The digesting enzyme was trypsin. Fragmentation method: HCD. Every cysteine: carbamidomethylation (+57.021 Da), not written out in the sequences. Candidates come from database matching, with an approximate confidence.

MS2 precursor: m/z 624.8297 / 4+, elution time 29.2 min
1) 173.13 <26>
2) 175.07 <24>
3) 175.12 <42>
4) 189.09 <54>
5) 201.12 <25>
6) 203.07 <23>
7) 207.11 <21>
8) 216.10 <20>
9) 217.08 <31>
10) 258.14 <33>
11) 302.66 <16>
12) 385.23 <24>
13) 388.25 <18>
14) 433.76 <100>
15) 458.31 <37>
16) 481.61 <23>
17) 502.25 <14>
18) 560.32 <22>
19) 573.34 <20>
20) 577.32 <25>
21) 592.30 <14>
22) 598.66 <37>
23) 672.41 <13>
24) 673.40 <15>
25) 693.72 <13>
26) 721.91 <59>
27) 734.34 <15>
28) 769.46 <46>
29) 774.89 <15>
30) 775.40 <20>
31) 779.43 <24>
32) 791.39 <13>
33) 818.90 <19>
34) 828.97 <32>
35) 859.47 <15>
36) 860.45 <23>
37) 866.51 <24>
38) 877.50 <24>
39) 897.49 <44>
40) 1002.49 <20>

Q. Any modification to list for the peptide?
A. No, none to report.

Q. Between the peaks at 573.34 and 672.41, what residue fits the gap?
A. Measured gap 99.07 versus residue mass 99.07: a match to valine (V).

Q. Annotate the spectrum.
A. y8++ at 433.76; y13++ at 721.91; y7 at 769.46; y16++ at 897.49; y1 at 175.12; y4 at 458.31; y16+++ at 598.66; y15++ at 828.97; y8 at 866.51; y7++ at 385.23; y14++ at 779.43; a2 at 175.07; y13+++ at 481.61; b2 at 203.07; NT internal at 216.10; y5 at 573.34; y6 at 672.41; y19+++ at 693.72

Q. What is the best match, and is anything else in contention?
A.
#1 SDNTTAIHVDVRPSHPPVDVAIR: confident, 99%